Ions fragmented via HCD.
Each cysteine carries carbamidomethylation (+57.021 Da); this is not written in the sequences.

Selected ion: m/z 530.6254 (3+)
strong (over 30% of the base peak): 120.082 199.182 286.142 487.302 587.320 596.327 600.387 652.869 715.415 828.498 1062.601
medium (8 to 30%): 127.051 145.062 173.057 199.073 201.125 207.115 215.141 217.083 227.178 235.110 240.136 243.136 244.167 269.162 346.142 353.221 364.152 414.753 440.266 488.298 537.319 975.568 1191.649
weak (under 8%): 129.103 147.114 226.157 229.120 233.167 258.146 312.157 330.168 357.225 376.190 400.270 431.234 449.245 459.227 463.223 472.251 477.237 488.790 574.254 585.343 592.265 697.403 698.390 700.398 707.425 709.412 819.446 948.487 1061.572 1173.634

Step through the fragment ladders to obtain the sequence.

Given a precursor m/z of 530.6254 and a charge of 3+, the neutral mass equals 1588.854 Da.

Series: y; read from: C-terminus; start: water plus a proton (19.018):
y1 147.114: +128.096 = K
y2 244.167: +97.053 = P
y3 400.270: +156.103 = R
y4 487.302: +87.032 = S
y5 600.387: +113.085 = L/I
y6 715.415: +115.028 = D
y7 828.498: +113.083 = L/I
y8 975.568: +147.070 = F
y9 1062.601: +87.033 = S
y10 1191.649: +129.048 = E
Intact peptide (MH+) less the final y ion: 398.21 = unidentified residues

Series: b; read from: N-terminus; start: a proton (1.007):
b2 173.057: +172.050 = a gap that may be D + G (this step gives no order)
b3 286.142: +113.085 = L/I

Joining the ladders at b 286.142 and y 1191.649: 113.08 = L/I

These singly charged ions give only part of the sequence: [gap 172.050]LLESFLDLSRPK. Read L as L or I.

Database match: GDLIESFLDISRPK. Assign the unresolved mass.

- GD: calculated 172.048, observed 172.050
Its calculated mass is 1588.846 Da, and the precursor gives 1588.854.

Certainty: 0.99
Fragment assignments: 715.415 [y6], 487.302 [y4], 596.327 [y10^2], 600.387 [y5], 828.498 [y7], 286.142 [b3], 120.082 [F immonium], 587.320 [y10-H2O^2], 199.182 [LI-CO internal], 1062.601 [y9], 652.869 [y11^2], 243.136 [IE internal], 244.167 [y2], 215.141 [IE-CO internal], 346.142 [ESF-H2O internal], 207.115 [SF-CO internal], 975.568 [y8], 201.125 [IS internal], 173.057 [b2], 1191.649 [y10], 227.178 [LI internal], 235.110 [SF internal], 364.152 [ESF internal], 145.062 [a2], 414.753 [y7^2], 217.083 [ES internal], 199.073 [ES-H2O internal], 330.168 [IES internal], 709.412 [y12^2], 376.190 [FLD internal], 229.120 [DL internal], 258.146 [a3], 463.223 [SFLD internal], 312.157 [IES-H2O internal], 129.103 [y1-H2O], 400.270 [y3], 698.390 [y6-NH3], 477.237 [IESF internal], 697.403 [y6-H2O], 226.157 [y2-H2O], 357.225 [ISR internal], 472.251 [DISR internal], 1173.634 [y10-H2O], 147.114 [y1]